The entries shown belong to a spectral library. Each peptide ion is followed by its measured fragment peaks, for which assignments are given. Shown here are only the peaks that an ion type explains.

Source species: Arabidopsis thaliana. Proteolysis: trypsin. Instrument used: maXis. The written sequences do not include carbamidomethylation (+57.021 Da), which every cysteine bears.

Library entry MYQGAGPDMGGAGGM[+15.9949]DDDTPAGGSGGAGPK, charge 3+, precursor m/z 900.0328
301.19 5 y3
423.17 13 b3
428.22 45 y11++
478.74 4 y12++
480.19 5 b4
551.23 11 b5
573.30 5 y7
608.25 12 b6
630.32 7 y8
687.34 27 y9
758.38 9 y10
781.82 9 y18++
817.34 2 y19++
820.33 4 b8
855.43 100 y11
894.03 2 parent-H2O+++
933.35 4 b9-H2O
951.37 12 b9
956.48 10 y12
1008.40 7 b10
1045.92 3 y24++
1071.50 5 y13
1074.43 12 y25++
1136.45 9 b12
1138.46 9 y27++
1250.49 2 b14
1301.57 5 y15
1825.63 3 b19-H2O
1843.66 12 b19
Est. probability: 0.99

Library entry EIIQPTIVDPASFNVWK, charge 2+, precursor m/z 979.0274
242.15 9 internal-IQ
243.14 8 b2
338.20 7 b3-H2O
356.22 20 b3
411.26 5 internal-PTIV
466.26 8 b4-H2O
484.28 28 b4
526.29 4 internal-PTIVD
737.39 23 y13++
780.40 9 y6
792.91 9 y14-NH3++
795.47 6 b7
849.46 5 y15-NH3++
931.47 5 y8-NH3
948.49 45 y8
1063.52 21 y9
1162.59 46 y10
1376.71 12 y12
1473.78 100 y13
Est. probability: 0.99

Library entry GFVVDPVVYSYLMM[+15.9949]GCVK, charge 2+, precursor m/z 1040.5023
304.17 67 b3
375.24 16 a4
403.23 20 b4
411.22 11 internal-VVDP
463.23 19 y4
518.26 65 b5
610.27 20 y5
714.38 24 b7
741.31 30 y6
781.87 45 y13++
813.45 64 b8
839.39 12 y14++
854.40 15 y7
1017.45 8 y8
1031.48 12 parent-H2O++
1104.49 22 y9
1267.55 99 y10
1562.74 100 y13
1677.76 29 y14
Est. probability: 0.98

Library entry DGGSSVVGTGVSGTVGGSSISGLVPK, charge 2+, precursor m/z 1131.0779
244.16 65 y2
343.23 61 y3
485.19 20 b6-H2O
513.33 14 y5
584.26 17 b7-H2O
600.36 20 y6
602.27 63 b7
659.30 15 b8
713.45 14 y7
760.35 23 b9
879.98 23 y20++
887.50 15 y9
888.44 13 a11
898.43 14 b11-H2O
916.43 32 b11
944.54 18 y10
1001.56 40 y11
1003.47 44 b12
1100.62 32 y12
1201.67 21 y13
1242.59 20 b15-H2O
1258.69 31 y14
1260.60 25 b15
1345.73 100 y15
1501.80 18 y17
1659.87 46 y19
1758.95 47 y20
Est. probability: 0.90

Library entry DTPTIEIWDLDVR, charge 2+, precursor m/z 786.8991
217.08 4 b2
229.12 3 internal-DL
243.13 6 internal-IE
274.19 35 y2
294.18 19 internal-PTI-H2O
296.12 6 b3-H2O
312.19 6 internal-PTI
389.21 13 y3
397.17 23 b4-H2O
413.24 7 internal-TPTI
415.18 10 b4
441.23 39 internal-PTIE
500.27 4 a5
502.30 17 y4
510.25 25 b5-H2O
528.27 6 b5
554.32 20 internal-PTIEI
617.32 27 y5
639.30 8 b6-H2O
657.31 8 b6
669.85 5 y11-H2O++
670.36 5 y11-H2O++ isotope
678.86 65 y11++
752.38 6 b7-H2O
770.40 4 b7
777.89 6 parent-H2O++
803.41 71 y6
916.49 55 y7
1027.52 5 y8-H2O
1045.53 100 y8
1158.62 33 y9
1259.66 21 y10
1356.72 15 y11
Est. probability: 0.99